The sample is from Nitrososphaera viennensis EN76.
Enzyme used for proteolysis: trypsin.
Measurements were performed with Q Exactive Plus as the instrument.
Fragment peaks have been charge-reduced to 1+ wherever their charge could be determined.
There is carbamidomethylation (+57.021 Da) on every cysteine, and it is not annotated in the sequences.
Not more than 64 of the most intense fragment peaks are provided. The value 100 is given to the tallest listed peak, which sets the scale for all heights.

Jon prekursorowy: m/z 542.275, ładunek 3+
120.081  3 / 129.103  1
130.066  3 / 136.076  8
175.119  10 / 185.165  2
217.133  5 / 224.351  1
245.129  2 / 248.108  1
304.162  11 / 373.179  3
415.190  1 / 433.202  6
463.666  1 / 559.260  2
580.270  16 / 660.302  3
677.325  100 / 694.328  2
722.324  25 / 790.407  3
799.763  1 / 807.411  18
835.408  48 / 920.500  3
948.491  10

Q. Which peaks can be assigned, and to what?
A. 175.12 (y1 +R), 304.16 (y2 +E), 433.20 (y3 +E), 580.27 (y4 +F), 677.33 (y5 +P), 790.41 (y6 +L), 373.18 (b3 +SRE), 559.26 (b4 +W), 722.32 (b5 +Y), 835.41 (b6 +L), 948.49 (b7 +L), 415.19 (y3-H2O), 660.30 (y5-NH3), 694.33 (a5), 807.41 (a6), 920.50 (a7), 217.13 (int(PF-CO)), 245.13 (int(PF)), 120.08 (imm F), 136.08 (imm Y)

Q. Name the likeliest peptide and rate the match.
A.
  SREWYLLPFEER 99%

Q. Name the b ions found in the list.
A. b3, b4, b5, b6 and b7.